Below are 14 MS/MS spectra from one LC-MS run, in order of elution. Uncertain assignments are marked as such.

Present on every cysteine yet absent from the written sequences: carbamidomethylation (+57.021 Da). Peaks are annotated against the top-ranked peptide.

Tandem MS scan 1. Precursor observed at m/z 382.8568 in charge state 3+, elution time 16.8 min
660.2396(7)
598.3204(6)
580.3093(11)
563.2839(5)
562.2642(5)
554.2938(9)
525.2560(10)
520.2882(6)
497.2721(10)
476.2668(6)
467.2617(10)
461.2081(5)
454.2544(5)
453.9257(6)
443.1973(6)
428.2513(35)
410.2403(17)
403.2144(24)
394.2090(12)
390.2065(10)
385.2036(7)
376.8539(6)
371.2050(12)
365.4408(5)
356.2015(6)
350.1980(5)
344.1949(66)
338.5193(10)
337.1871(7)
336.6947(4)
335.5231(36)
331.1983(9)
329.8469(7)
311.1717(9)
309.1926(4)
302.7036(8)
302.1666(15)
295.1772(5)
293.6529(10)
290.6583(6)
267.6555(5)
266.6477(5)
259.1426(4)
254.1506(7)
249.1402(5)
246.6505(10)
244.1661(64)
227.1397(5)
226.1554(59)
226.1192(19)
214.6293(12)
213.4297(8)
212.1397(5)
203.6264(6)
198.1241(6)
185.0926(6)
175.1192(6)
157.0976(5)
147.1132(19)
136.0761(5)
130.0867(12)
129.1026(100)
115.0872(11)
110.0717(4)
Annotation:
m/z 147.1132: y1
m/z 244.1661: y2
m/z 331.1983: y3
m/z 428.2513: y4
m/z 214.6293: y4²⁺
m/z 461.2081: y8²⁺
m/z 525.2560: y9²⁺
m/z 226.1554: b2
m/z 129.1026: y1-H2O
m/z 130.0867: y1-NH3
m/z 227.1397: y2-NH3
m/z 157.0976: y3-H2O²⁺
m/z 410.2403: y4-H2O
m/z 497.2721: y5-H3PO4
m/z 249.1402: y5-H3PO4²⁺
m/z 598.3204: y6-H3PO4
m/z 476.2668: y9-H3PO4²⁺
m/z 267.6555: b5-H2O²⁺
m/z 311.1717: b6-H3PO4²⁺
m/z 403.2144: b8-H3PO4²⁺
m/z 443.1973: b8-H2O²⁺
m/z 350.1980: parent-H3PO4³⁺
m/z 376.8539: parent-H2O³⁺
m/z 185.0926: internal PS
m/z 198.1241: internal PQ-CO
m/z 226.1192: internal PQ
Likeliest peptide: PKPQTS(ph)PSPK
Confidence: likely
Also possible: PKPQT(ph)SPSPK (long shot)
Same sequence; the site is what is uncertain.
Observed mass: 1145.549 Da

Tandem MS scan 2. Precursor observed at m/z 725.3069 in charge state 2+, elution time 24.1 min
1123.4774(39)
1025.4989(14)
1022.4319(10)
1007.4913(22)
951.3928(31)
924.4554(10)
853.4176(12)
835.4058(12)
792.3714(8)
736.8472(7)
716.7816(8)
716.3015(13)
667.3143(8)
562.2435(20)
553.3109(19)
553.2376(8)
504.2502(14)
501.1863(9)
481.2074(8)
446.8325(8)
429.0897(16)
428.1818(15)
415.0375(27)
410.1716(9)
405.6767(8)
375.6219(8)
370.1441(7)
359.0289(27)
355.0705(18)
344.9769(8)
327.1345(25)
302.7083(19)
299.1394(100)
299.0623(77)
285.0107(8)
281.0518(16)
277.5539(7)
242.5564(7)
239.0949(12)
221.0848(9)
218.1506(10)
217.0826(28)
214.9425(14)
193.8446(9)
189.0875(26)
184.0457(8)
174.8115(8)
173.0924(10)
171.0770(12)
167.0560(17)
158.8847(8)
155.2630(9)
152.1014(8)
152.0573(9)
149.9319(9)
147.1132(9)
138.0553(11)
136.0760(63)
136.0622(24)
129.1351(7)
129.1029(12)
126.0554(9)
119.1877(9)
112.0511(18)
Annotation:
m/z 147.1132: y1
m/z 218.1506: y2
m/z 553.3109: y5
m/z 951.3928: y9
m/z 1022.4319: y10
m/z 1123.4774: y11
m/z 562.2435: y11²⁺
m/z 327.1345: b2
m/z 428.1818: b3
m/z 129.1029: y1-H2O
m/z 853.4176: y9-H3PO4
m/z 924.4554: y10-H3PO4
m/z 1025.4989: y11-H3PO4
m/z 553.2376: y11-H2O²⁺
m/z 410.1716: b3-H2O
m/z 481.2074: b4-H2O
m/z 299.1394: a2
m/z 716.3015: parent-H2O²⁺
m/z 173.0924: internal TA
m/z 136.0760: immonium Y
Likeliest peptide: YYTAGSSS(ph)PTHAK
Confidence: likely
Also possible: YYTAGSS(ph)SPTHAK (long shot); YYTAGS(ph)SSPTHAK (long shot)
Same sequence; the site is what is uncertain.
Observed mass: 1448.599 Da

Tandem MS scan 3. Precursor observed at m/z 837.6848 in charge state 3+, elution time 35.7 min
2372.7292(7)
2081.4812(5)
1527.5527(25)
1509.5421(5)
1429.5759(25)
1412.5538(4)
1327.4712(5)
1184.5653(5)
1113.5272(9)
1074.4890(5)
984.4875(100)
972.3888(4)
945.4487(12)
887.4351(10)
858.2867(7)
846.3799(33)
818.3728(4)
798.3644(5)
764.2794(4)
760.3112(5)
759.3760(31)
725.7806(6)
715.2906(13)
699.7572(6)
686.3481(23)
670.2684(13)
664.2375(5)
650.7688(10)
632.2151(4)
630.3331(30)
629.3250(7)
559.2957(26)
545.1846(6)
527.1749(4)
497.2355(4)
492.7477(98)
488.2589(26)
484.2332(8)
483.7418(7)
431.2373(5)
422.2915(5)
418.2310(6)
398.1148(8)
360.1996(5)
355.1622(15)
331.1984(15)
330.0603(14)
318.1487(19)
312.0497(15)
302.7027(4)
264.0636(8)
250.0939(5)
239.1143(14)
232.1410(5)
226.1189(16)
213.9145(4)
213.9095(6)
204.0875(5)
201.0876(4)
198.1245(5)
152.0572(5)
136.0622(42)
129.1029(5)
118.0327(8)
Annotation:
m/z 232.1410: y2
m/z 360.1996: y3
m/z 431.2373: y4
m/z 488.2589: y5
m/z 559.2957: y6
m/z 630.3331: y7
m/z 759.3760: y8
m/z 887.4351: y9
m/z 984.4875: y10
m/z 492.7477: y10²⁺
m/z 1113.5272: y11
m/z 1184.5653: y12
m/z 858.2867: b8
m/z 1327.4712: b12
m/z 664.2375: b12²⁺
m/z 699.7572: b13²⁺
m/z 1527.5527: b14
m/z 764.2794: b14²⁺
m/z 483.7418: y10-H2O²⁺
m/z 484.2332: y10-NH3²⁺
m/z 818.3728: y16-H2O²⁺
m/z 545.1846: b6-H3PO4
m/z 632.2151: b7-H3PO4
m/z 760.3112: b8-H3PO4
m/z 972.3888: b10-H3PO4
m/z 527.1749: b10-NH3²⁺
m/z 650.7688: b13-H3PO4²⁺
m/z 1429.5759: b14-H3PO4
m/z 1509.5421: b14-H2O
m/z 715.2906: b14-H3PO4²⁺
m/z 198.1245: internal PQ-CO
m/z 201.0876: internal EA
m/z 226.1189: internal PQ
m/z 355.1622: internal EPQ
m/z 497.2355: internal PQEAA
m/z 670.2684: internal PDQEAE
Likeliest peptide: SGSDS(ph)ESKPDQEAEPQEAAGAQGR
Confidence: long shot
Also possible: S(ph)GSDSESKPDQEAEPQEAAGAQGR (long shot); SGS(ph)DSESKPDQEAEPQEAAGAQGR (long shot); SGSDSES(ph)KPDQEAEPQEAAGAQGR (long shot)
Same sequence; the site is what is uncertain.
Observed mass: 2510.033 Da

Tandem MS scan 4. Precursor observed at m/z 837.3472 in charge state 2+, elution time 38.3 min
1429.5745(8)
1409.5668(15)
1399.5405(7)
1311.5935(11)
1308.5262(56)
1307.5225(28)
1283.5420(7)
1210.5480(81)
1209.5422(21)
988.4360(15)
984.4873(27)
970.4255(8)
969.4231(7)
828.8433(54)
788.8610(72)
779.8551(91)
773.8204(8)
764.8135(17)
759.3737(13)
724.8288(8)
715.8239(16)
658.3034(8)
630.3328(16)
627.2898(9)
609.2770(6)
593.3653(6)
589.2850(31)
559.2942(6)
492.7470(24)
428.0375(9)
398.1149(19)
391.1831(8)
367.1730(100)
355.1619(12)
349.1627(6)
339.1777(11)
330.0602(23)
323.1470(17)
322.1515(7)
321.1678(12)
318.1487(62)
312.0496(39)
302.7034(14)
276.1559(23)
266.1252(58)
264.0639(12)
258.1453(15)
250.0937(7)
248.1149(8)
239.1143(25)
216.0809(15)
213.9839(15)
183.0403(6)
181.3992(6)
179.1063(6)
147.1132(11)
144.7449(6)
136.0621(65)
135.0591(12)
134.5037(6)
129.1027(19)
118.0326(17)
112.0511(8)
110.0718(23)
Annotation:
m/z 147.1132: y1
m/z 276.1559: y2
m/z 391.1831: y3
m/z 589.2850: y5
m/z 1307.5225: y10
m/z 266.1252: b3
m/z 367.1730: b4
m/z 627.2898: b6
m/z 129.1027: y1-H2O
m/z 258.1453: y2-H2O
m/z 658.3034: y6-H3PO4
m/z 1209.5422: y10-H3PO4
m/z 248.1149: b3-H2O
m/z 349.1627: b4-H2O
m/z 609.2770: b6-H2O
m/z 339.1777: a4
m/z 110.0718: immonium H
Likeliest peptide: AGHTPYYQS(ph)PTDEK
Confidence: near certain
Mods: phosphorylation on S9
Cleavages seen: 7 of 13
Observed mass: 1672.680 Da

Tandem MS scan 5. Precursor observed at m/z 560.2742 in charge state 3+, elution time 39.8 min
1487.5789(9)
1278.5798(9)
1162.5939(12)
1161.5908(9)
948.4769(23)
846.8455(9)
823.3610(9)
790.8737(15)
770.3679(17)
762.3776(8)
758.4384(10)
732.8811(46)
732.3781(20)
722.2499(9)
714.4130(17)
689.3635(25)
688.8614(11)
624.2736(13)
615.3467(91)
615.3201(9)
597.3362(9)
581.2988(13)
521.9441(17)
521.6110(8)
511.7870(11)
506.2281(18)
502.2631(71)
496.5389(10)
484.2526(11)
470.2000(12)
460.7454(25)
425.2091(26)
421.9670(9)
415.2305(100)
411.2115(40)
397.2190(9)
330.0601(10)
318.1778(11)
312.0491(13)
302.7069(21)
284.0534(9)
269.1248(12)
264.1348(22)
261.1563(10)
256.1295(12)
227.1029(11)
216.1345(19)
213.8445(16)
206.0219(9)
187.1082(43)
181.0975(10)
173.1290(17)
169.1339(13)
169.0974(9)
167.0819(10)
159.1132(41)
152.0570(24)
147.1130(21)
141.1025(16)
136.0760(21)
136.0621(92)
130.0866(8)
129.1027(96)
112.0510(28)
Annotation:
m/z 147.1130: y1
m/z 261.1563: y2
m/z 318.1778: y3
m/z 415.2305: y4
m/z 502.2631: y5
m/z 615.3467: y6
m/z 714.4130: y7
m/z 187.1082: b2
m/z 129.1027: y1-H2O
m/z 130.0866: y1-NH3
m/z 397.2190: y4-H2O
m/z 484.2526: y5-H2O
m/z 597.3362: y6-H2O
m/z 169.0974: b2-H2O
m/z 256.1295: b3-H2O
m/z 770.3679: b8-H3PO4
m/z 159.1132: a2
m/z 269.1248: internal PGN
Likeliest peptide: VSSKPDSS(ph)PVLSPGNK
Confidence: toss-up
Also possible: VSSKPDS(ph)SPVLSPGNK (long shot); VSS(ph)KPDSSPVLSPGNK (long shot); VS(ph)SKPDSSPVLSPGNK (long shot)
Same sequence; the site is what is uncertain.
Observed mass: 1677.801 Da

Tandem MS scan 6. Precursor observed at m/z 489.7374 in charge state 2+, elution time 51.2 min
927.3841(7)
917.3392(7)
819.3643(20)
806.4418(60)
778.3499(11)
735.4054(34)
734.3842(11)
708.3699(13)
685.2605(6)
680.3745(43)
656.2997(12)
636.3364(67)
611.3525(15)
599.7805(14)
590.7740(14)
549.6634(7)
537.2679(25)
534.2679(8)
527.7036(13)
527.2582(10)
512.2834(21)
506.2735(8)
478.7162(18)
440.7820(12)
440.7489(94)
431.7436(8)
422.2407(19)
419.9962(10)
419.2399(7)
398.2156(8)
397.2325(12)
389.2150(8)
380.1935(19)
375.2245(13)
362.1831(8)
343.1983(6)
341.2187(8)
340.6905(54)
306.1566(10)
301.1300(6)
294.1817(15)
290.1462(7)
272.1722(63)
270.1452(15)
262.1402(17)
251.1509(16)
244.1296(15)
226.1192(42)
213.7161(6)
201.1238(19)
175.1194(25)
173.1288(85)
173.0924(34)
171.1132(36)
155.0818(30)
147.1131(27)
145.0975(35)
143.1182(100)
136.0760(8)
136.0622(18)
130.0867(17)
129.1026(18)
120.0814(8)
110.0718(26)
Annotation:
m/z 147.1131: y1
m/z 262.1402: y2
m/z 375.2245: y3
m/z 512.2834: y4
m/z 611.3525: y5
m/z 778.3499: y6
m/z 201.1238: b2
m/z 129.1026: y1-H2O
m/z 130.0867: y1-NH3
m/z 244.1296: y2-H2O
m/z 680.3745: y6-H3PO4
m/z 340.6905: y6-H3PO4²⁺
m/z 397.2325: y7-H3PO4²⁺
m/z 270.1452: b3-H3PO4
m/z 506.2735: b5-H3PO4
m/z 734.3842: b7-H3PO4
m/z 173.1288: a2
m/z 440.7489: parent-H3PO4²⁺
m/z 110.0718: immonium H
Likeliest peptide: SLS(ph)VHIDK
Confidence: near certain
Mods: phosphorylation on S3
Cleavages seen: 6 of 7
Observed mass: 977.460 Da

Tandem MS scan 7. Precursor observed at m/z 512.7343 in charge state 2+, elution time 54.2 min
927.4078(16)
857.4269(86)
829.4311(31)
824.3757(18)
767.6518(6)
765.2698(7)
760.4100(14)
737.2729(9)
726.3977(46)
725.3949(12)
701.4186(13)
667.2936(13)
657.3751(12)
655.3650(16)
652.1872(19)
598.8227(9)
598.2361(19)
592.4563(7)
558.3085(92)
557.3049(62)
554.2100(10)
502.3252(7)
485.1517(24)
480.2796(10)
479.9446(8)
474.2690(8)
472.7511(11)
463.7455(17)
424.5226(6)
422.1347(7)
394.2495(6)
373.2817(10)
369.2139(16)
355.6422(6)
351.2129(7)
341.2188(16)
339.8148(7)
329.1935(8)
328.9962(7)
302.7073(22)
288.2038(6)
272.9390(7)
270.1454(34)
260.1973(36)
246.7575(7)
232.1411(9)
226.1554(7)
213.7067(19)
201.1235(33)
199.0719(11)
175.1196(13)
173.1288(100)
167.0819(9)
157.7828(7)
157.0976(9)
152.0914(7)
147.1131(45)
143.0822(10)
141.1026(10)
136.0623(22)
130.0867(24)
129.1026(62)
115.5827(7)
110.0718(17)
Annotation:
m/z 147.1131: y1
m/z 260.1973: y2
m/z 373.2817: y3
m/z 502.3252: y4
m/z 760.4100: y6
m/z 927.4078: y7
m/z 652.1872: b5
m/z 765.2698: b6
m/z 129.1026: y1-H2O
m/z 130.0867: y1-NH3
m/z 829.4311: y7-H3PO4
m/z 167.0819: b2-H3PO4
m/z 554.2100: b5-H3PO4
m/z 667.2936: b6-H3PO4
m/z 737.2729: a6
m/z 463.7455: parent-H3PO4²⁺
Likeliest peptide: PS(ph)EEEIIK
Confidence: near certain
Mods: phosphorylation on S2
Cleavages seen: 6 of 7
Observed mass: 1023.454 Da

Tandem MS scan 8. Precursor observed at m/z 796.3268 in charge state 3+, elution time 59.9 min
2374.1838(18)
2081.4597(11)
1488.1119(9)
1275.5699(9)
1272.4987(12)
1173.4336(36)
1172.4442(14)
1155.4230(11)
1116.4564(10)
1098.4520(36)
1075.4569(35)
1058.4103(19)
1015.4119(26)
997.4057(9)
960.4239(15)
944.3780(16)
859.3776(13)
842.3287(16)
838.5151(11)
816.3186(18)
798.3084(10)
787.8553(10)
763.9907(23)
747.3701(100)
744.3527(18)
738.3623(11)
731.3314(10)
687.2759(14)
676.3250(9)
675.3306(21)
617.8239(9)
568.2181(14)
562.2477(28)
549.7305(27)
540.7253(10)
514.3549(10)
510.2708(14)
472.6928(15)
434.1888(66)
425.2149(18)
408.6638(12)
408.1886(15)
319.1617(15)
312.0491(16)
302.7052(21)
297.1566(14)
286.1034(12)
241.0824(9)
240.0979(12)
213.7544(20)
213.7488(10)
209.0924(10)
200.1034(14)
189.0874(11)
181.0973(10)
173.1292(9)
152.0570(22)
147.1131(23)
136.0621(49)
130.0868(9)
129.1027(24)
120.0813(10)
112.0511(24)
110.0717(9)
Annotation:
m/z 147.1131: y1
m/z 319.1617: y3
m/z 434.1888: y4
m/z 562.2477: y5
m/z 675.3306: y6
m/z 1172.4442: y10
m/z 687.2759: b6
m/z 816.3186: b7
m/z 944.3780: b8
m/z 1015.4119: b9
m/z 1116.4564: b10
m/z 129.1027: y1-H2O
m/z 130.0868: y1-NH3
m/z 744.3527: y7-H2O
m/z 859.3776: y8-NH3
m/z 1155.4230: y10-NH3
m/z 209.0924: b2-H2O
m/z 408.1886: b4-H2O
m/z 568.2181: b5-H2O
m/z 798.3084: b7-H2O
m/z 997.4057: b9-H2O
m/z 1098.4520: b10-H2O
m/z 297.1566: internal PAQ
Likeliest peptide: EPAQCTEQATVDT(ph)NSLQN(deam)GDK
Confidence: very likely
Mods: phosphorylation on T13 and deamidation on N18
Cleavages seen: 11 of 20
Observed mass: 2385.959 Da

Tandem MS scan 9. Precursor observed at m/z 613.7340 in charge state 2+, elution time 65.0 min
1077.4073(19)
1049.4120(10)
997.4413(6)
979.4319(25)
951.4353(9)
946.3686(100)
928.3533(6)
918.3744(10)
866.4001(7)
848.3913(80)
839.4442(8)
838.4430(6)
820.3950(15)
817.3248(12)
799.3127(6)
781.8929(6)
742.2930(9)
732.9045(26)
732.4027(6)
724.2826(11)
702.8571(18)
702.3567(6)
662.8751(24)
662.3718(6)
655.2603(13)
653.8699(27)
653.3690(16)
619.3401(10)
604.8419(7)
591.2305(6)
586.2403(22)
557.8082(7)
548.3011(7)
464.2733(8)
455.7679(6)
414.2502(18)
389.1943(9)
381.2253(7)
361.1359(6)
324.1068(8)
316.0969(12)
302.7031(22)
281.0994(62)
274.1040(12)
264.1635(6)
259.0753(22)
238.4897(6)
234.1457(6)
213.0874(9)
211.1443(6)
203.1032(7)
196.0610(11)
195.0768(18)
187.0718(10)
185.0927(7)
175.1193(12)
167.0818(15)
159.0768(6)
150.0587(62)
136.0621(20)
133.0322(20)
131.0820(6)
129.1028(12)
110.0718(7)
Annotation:
m/z 150.0587: y1
m/z 281.0994: y2
m/z 324.1068: b2
m/z 586.2403: b4
m/z 817.3248: b7
m/z 946.3686: b8
m/z 1077.4073: b9
m/z 389.1943: b3-H3PO4
m/z 655.2603: b5-H2O
m/z 742.2930: b6-H2O
m/z 799.3127: b7-H2O
m/z 848.3913: b8-H3PO4
m/z 928.3533: b8-H2O
m/z 979.4319: b9-H3PO4
m/z 918.3744: a8
m/z 1049.4120: a9
m/z 159.0768: internal GE-CO
m/z 187.0718: internal GE
m/z 274.1040: internal SGE
m/z 361.1359: internal SSGE
Likeliest peptide: RS(ph)YVSSGEMM
Confidence: near certain
Mods: phosphorylation on S2
Cleavages seen: 5 of 9
Observed mass: 1225.453 Da

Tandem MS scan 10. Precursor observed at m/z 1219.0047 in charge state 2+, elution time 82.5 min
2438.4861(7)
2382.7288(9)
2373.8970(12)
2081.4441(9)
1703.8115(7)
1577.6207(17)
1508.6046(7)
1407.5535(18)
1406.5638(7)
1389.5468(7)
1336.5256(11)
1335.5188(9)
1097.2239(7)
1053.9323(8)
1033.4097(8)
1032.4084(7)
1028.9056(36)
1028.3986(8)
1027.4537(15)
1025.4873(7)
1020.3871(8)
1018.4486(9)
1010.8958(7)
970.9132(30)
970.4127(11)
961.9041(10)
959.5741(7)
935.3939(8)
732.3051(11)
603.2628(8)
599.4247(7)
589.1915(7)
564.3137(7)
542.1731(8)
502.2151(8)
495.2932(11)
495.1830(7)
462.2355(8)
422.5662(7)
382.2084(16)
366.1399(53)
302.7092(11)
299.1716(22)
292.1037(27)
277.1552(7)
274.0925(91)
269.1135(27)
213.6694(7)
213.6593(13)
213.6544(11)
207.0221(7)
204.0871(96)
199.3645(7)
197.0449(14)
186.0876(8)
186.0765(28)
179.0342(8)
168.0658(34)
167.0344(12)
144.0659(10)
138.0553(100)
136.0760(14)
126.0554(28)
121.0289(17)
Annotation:
m/z 269.1135: y2
m/z 502.2151: b4
m/z 603.2628: b5
m/z 732.3051: b6
m/z 1032.4084: b9
m/z 1335.5188: b12
m/z 1406.5638: b13
m/z 1028.3986: b19²⁺
m/z 136.0760: immonium Y
m/z 1033.4097: b9 isotope
m/z 1336.5256: b12 isotope
Likeliest peptide: DKEETEGNESSEATS(ph)PVNAIYS
Confidence: likely
Also possible: DKEETEGNESSEAT(ph)SPVNAIYS (long shot)
Same sequence; the site is what is uncertain.
Observed mass: 2435.995 Da

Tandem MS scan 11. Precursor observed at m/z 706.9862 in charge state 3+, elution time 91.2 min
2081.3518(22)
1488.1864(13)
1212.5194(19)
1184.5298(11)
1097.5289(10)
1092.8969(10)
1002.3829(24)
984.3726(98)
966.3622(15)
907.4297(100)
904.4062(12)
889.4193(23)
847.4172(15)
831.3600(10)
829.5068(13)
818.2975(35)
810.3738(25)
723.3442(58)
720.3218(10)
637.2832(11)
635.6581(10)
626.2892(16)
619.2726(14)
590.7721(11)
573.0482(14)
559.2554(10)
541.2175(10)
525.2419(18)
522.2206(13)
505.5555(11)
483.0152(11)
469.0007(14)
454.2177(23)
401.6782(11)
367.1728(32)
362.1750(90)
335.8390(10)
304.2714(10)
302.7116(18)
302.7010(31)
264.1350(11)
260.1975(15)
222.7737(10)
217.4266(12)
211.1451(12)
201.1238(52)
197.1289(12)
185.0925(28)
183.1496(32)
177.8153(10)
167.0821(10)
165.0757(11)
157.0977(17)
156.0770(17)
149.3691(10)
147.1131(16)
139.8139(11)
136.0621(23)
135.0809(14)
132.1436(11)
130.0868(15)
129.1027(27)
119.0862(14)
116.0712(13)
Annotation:
m/z 156.0770: y1
m/z 367.1728: y3
m/z 525.2419: y5
m/z 626.2892: y6
m/z 723.3442: y7
m/z 362.1750: y7²⁺
m/z 810.3738: y8
m/z 907.4297: y9
m/z 454.2177: y9²⁺
m/z 818.2975: b7
m/z 1002.3829: b9
m/z 1212.5194: b11
m/z 889.4193: y9-H2O
m/z 720.3218: b7-H3PO4
m/z 904.4062: b9-H3PO4
m/z 984.3726: b9-H2O
m/z 1184.5298: a11
m/z 157.0977: internal PS-CO
m/z 167.0821: internal PS-H2O
m/z 183.1496: internal PL-CO
m/z 185.0925: internal PS
m/z 211.1451: internal PL
m/z 637.2832: internal PSPPEE
Likeliest peptide: T(ph)PSPPEEPSPLPSPTASPNH
Confidence: toss-up
Also possible: TPS(ph)PPEEPSPLPSPTASPNH (long shot)
Same sequence; the site is what is uncertain.
Observed mass: 2117.937 Da

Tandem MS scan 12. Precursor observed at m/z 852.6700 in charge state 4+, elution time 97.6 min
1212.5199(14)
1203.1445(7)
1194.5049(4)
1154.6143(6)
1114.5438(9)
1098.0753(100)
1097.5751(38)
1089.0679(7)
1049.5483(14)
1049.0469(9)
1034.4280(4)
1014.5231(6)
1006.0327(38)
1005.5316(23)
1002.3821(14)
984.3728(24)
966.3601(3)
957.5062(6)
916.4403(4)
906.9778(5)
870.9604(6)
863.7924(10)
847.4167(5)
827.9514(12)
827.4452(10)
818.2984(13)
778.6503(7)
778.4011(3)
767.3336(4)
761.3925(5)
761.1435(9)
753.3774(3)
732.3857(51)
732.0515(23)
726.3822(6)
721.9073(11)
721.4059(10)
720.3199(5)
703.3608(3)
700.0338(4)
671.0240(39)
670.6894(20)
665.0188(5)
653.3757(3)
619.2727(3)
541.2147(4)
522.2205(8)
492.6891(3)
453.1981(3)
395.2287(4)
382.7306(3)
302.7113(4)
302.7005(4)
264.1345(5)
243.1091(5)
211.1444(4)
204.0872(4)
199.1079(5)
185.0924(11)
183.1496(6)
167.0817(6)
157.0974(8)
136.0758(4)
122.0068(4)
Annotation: -
Likeliest peptide: none found
Observed mass: 3406.651 Da

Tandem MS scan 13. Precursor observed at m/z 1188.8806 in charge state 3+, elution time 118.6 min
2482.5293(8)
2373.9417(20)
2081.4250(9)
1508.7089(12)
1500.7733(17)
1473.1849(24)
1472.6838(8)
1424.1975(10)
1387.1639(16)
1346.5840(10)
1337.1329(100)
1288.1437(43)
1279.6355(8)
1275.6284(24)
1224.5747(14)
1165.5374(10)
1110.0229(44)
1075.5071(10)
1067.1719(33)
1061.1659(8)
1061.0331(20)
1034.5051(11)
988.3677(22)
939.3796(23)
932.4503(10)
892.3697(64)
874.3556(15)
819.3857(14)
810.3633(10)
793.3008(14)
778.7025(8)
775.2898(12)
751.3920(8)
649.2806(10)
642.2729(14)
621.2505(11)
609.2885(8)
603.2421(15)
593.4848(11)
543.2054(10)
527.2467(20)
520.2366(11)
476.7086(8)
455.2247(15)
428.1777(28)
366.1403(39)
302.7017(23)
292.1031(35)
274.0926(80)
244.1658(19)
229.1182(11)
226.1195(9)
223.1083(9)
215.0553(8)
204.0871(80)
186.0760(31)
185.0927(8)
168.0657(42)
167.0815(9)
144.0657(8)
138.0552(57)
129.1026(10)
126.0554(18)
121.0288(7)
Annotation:
m/z 244.1658: y2
m/z 1275.6284: y11
m/z 1500.7733: y13
m/z 932.4503: y16²⁺
m/z 1110.0229: y19²⁺
m/z 1224.5747: y21²⁺
m/z 1337.1329: y23²⁺
m/z 1472.6838: y26²⁺
m/z 1067.1719: y29³⁺
m/z 621.2505: b6
m/z 793.3008: b8
m/z 892.3697: b9
m/z 1346.5840: b13
m/z 129.1026: y1-H2O
m/z 1061.0331: y19-H3PO4²⁺
m/z 1165.5374: y20-NH3²⁺
m/z 1288.1437: y23-H3PO4²⁺
m/z 603.2421: b6-H2O
m/z 775.2898: b8-H2O
m/z 874.3556: b9-H2O
m/z 223.1083: a2
m/z 428.1777: internal PSAGD
m/z 455.2247: internal PQTQ
m/z 527.2467: internal PSAGDV
m/z 1473.1849: y26²⁺ isotope
Likeliest peptide: SYDPSAGDVPQTQPEEPVS(ph)PKPSPTFMELEPK
Confidence: very likely
Mods: phosphorylation on S19
Cleavages seen: 10 of 31
Observed mass: 3563.620 Da

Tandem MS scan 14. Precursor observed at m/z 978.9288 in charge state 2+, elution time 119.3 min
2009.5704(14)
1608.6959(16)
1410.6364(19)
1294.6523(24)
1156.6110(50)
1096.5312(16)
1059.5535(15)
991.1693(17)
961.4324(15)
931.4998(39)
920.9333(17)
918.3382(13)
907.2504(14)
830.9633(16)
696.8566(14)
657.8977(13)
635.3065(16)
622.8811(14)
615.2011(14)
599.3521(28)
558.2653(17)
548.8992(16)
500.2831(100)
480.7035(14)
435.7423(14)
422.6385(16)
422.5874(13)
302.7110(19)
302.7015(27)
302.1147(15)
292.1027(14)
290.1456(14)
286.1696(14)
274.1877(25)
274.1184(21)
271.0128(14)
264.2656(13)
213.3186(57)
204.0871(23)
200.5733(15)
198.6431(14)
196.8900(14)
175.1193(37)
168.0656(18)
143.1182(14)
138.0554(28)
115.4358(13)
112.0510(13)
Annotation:
m/z 175.1193: y1
m/z 274.1877: y2
m/z 500.2831: y4
m/z 599.3521: y5
m/z 931.4998: y8
m/z 1059.5535: y10
m/z 1156.6110: y11
m/z 1410.6364: y13
m/z 558.2653: internal PGAGFQ
Likeliest peptide: TSGWDSS(ph)PGAGFQVPEVR
Confidence: likely
Also possible: TSGWDS(ph)SPGAGFQVPEVR (long shot)
Same sequence; the site is what is uncertain.
Observed mass: 1955.843 Da

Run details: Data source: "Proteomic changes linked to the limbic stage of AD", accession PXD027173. The sample was obtained from Homo sapiens. Experimental condition: material: brain tissue, hippocampal formation; clinical group: Alzheimer's disease (Braak stage III-IV); extract: Fe(III)-IMAC phosphopeptide enrichment. Digestion was done with trypsin. Data were collected with HCD fragmentation on Q Exactive HF.